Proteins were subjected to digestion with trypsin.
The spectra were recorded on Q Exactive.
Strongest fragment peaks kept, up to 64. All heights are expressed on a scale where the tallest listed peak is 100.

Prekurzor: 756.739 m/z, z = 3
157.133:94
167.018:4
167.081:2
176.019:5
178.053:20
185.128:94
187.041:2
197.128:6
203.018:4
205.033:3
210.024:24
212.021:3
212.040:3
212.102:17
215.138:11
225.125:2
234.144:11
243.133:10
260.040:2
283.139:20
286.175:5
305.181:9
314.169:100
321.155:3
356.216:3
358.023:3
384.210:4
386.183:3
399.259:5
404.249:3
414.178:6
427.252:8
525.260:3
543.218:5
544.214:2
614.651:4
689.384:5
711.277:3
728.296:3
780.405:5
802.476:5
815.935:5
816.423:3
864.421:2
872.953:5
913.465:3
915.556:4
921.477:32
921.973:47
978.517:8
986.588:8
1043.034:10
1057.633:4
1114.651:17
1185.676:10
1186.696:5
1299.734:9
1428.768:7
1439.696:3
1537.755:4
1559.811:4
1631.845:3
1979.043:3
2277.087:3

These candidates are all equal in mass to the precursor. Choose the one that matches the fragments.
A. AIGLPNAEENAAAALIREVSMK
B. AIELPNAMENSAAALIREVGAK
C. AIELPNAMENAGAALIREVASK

C (AIELPNAMENAGAALIREVASK).

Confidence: 99%
Marked peaks: 157.133: a(2), 185.128: b(2), 212.102: int(PN), 215.138: int(IE-CO), 234.144: y(2), 243.133: int(IE), 283.139: int(PNA), 286.175: a(3), 305.181: y(3), 314.169: b(3), 356.216: int(IEL), 399.259: a(4), 404.249: y(4), 414.178: int(PNAM), 427.252: b(4), 543.218: int(PNAME), 689.384: y(6), 780.405: y(15)²⁺, 802.476: y(7), 815.935: y(16)²⁺, 872.953: y(17)²⁺, 915.556: y(8), 921.477: y(18)²⁺, 921.973: y(18)²⁺ M+1, 986.588: y(9), 1057.633: y(10), 1114.651: y(11), 1185.676: y(12), 1299.734: y(13), 1428.768: y(14), 1559.811: y(15)